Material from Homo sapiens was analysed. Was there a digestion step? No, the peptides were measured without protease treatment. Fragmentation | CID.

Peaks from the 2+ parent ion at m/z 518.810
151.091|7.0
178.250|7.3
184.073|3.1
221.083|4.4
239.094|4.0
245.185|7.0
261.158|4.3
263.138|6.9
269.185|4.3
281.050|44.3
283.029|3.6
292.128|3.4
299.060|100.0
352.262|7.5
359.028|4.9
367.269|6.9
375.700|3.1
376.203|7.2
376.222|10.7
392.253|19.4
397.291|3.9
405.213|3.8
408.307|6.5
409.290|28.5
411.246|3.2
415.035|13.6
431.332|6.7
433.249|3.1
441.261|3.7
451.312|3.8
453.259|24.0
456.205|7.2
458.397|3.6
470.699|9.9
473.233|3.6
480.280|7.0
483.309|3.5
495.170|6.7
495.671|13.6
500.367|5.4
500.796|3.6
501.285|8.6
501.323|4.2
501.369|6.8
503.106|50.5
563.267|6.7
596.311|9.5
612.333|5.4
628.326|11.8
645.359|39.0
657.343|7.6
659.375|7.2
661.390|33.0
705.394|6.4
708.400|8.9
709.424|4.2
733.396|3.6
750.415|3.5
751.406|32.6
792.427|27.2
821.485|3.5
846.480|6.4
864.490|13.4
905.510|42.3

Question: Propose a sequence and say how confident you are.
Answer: VYLPTAFLL - very likely, 90%

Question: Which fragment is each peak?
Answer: 245.19 is y2 | 263.14 is b2 | 376.22 is b3 | 392.25 is y3 | 645.36 is b6 | 661.39 is y6 | 792.43 is b7 | 905.51 is b8